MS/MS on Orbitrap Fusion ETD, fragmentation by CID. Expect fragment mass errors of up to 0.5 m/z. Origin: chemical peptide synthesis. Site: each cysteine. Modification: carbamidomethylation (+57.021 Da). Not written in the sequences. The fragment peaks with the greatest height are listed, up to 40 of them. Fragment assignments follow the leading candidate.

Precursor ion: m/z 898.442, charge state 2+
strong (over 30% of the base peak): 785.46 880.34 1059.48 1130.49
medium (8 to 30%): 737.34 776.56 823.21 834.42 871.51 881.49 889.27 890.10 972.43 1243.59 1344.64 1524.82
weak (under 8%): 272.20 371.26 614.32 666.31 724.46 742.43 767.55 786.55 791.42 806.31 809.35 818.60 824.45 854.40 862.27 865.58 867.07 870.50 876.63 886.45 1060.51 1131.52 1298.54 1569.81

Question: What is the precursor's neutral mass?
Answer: 1794.869 Da. Working: subtract the proton mass 1.00728 from the m/z, then multiply by 2.

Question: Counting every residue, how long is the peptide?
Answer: 16 amino acid residues.

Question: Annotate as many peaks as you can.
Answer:
272.20 → y2
371.26 → y3
614.32 → y5
742.43 → y6
871.51 → y7
972.43 → y8
1059.48 → y9
1130.49 → y10
1243.59 → y11
1344.64 → y12
1569.81 → y14
785.46 → y14²⁺
666.31 → b6
737.34 → b7
1524.82 → b14
724.46 → y6-H2O
854.40 → y7-NH3
776.56 → y14-H2O²⁺
806.31 → b8-H2O
889.27 → parent-H2O²⁺
1060.51 → y9 M+1
1131.52 → y10 M+1

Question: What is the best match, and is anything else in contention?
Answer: PEPQTLASTEQNEVPR
Probability correct: 99%

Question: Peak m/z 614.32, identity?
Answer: mz=614.32; ion=y5; description=the last 5 residues (NEVPR), charge 1+

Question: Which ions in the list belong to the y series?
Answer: y2, y3, y5, y6, y7, y8, y9, y10, y11, y12 and y14.

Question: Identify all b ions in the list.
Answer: b6, b7 and b14.